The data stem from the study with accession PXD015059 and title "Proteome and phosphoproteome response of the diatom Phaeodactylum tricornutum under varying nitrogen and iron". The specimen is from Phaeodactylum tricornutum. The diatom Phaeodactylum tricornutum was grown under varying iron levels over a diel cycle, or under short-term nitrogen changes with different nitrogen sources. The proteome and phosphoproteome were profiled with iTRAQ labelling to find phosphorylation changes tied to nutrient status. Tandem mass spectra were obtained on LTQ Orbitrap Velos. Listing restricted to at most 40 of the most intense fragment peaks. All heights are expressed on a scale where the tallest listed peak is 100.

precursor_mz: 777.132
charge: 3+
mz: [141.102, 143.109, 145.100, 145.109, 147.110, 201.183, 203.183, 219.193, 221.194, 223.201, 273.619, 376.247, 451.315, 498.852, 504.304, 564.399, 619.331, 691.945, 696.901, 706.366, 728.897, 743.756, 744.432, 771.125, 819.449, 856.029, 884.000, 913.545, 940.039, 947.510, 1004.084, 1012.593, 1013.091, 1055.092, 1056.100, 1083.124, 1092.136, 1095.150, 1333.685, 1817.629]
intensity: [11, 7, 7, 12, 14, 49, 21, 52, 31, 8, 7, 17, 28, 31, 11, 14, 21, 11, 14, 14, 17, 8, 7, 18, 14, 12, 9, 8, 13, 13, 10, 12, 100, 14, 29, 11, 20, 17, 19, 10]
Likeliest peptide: [iTRAQ8plex]-AQDSLQGTLDK[iTRAQ8plex]LK[iTRAQ8plex] - 0.99
Theoretical neutral mass: 2328.3781 Da
Ion assignments:
m/z 376.247: b1
m/z 451.315: y1
m/z 498.852: y3++
m/z 504.304: b2
m/z 564.399: y2
m/z 619.331: b3
m/z 691.945: y7++
m/z 706.366: b4
m/z 771.125: p-H2O+++
m/z 819.449: b5
m/z 856.029: y10++
m/z 913.545: y11++
m/z 940.039: b12++
m/z 947.510: b6
m/z 1333.685: b10